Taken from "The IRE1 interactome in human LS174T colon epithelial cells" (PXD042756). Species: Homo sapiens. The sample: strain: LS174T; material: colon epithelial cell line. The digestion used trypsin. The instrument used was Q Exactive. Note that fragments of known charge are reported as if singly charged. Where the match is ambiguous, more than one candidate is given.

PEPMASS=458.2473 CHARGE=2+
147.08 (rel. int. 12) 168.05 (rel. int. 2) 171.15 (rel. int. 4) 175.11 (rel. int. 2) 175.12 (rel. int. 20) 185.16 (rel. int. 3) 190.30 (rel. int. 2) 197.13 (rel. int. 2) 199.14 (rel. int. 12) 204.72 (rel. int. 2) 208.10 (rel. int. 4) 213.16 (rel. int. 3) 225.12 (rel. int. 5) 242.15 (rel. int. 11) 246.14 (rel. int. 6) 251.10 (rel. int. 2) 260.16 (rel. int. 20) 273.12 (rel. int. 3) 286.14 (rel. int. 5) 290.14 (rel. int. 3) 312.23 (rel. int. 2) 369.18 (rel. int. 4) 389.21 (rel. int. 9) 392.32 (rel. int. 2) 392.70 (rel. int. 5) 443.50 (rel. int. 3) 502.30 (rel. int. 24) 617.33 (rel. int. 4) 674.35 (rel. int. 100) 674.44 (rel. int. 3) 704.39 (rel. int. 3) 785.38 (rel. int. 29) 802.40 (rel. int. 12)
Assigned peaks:
* 175.12 = y(1)
* 290.14 = y(2)
* 389.21 = y(3)
* 502.30 = y(4)
* 617.33 = y(5)
* 674.35 = y(6)
* 802.40 = y(7)
* 242.15 = b(2)
* 273.12 = y(2)-NH3
* 785.38 = y(7)-NH3
* 392.70 = y(7)-H2O++
* 225.12 = b(2)-NH3
* 185.16 = int. IV-CO
* 213.16 = int. IV
* 286.14 = int. GDI
First choice: LQGDIVDR
Probability correct: 99%
Calculated mass: 914.4821 Da; Error: -2.3 ppm; Bonds covered: 7 of 7; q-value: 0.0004; Source protein: Alpha-adducin (ADD1, P35611); Protein's organism: Homo sapiens; Residues whose order the peaks leave open: none